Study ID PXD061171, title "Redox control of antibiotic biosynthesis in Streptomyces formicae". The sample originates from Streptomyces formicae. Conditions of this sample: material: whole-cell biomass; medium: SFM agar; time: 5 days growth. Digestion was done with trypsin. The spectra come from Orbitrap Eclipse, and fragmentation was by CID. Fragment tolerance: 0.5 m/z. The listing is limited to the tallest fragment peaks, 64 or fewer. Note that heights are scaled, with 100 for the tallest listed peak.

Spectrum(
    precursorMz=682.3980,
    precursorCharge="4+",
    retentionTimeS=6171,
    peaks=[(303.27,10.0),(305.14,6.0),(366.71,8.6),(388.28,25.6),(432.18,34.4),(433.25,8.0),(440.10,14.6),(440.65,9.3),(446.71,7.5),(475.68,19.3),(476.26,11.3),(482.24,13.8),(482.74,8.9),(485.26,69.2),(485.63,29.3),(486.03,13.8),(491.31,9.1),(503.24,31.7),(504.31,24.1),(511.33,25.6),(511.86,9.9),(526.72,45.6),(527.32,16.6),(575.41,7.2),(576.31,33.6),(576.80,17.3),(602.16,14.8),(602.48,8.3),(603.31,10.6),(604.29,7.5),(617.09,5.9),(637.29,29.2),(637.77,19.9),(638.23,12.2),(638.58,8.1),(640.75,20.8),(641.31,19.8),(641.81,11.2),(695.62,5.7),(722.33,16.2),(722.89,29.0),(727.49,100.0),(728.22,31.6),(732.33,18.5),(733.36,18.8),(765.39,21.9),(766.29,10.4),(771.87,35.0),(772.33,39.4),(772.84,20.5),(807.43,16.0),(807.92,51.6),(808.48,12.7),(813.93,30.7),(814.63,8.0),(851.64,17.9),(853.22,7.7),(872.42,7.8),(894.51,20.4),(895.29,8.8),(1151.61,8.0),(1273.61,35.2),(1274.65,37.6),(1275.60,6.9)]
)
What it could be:
1. [TMTpro]-VQAEFAAK[TMTpro]PYEELIQLIR (0.90)
Molecular formula: C114[13C]14H206N26[15N]4O34 | Mass error: -1.3 ppm | Share of listed intensity explained: 17% | Cleavages seen: 3 of 17 | Taxon: Streptomyces formicae | Neutral mass: 2725.563 Da | Stretches of unproven order: V1-E4, A6-K8, P9-R18
Identified fragments: 727.49 = b8^2+; 1273.61 = y10; 637.29 = y10^2+; 511.33 = y4-H2O or b7^2+; 732.33 = b4; 575.41 = a3; 617.09 = y13^3+